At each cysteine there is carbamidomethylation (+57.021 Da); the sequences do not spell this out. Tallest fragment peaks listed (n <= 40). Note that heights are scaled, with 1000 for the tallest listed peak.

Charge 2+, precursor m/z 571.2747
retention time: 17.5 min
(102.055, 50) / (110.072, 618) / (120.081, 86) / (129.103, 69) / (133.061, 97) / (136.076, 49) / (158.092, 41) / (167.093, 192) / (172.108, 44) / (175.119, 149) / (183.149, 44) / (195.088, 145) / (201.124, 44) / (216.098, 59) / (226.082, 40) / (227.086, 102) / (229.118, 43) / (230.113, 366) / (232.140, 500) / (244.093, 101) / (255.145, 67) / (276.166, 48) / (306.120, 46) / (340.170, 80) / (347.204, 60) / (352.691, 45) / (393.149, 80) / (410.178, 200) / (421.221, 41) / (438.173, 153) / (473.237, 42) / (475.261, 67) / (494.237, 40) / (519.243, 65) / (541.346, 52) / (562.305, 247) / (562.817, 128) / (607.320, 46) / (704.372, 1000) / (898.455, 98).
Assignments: {"imm E": 102.055, "imm H": 110.072, "imm F": 120.081, "y1-NH3": 158.092, "int. GH-CO": 167.093, "y1": 175.119, "int. GH": 195.088, "a2": 216.098, "b2-H2O": 226.082, "y2": 232.140, "b2": 244.093, "y6++": 352.691, "a4": 410.178, "y7++": 421.221, "b4": 438.173, "int. PLFD": 473.237, "y4": 494.237, "y5": 607.320, "y6": 704.372, "y8": 898.455}
Plausible peptides:
1. NEGHPLFDGR (prob. 99%)
Modified residues: none; Molecular formula: C49H72N16O16; Cleavages seen: 7 of 9; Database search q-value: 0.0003; Measured neutral mass: 1140.535 Da

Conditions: The enzyme used for digestion was trypsin. Instrument and fragmentation method: Q Exactive HF, HCD.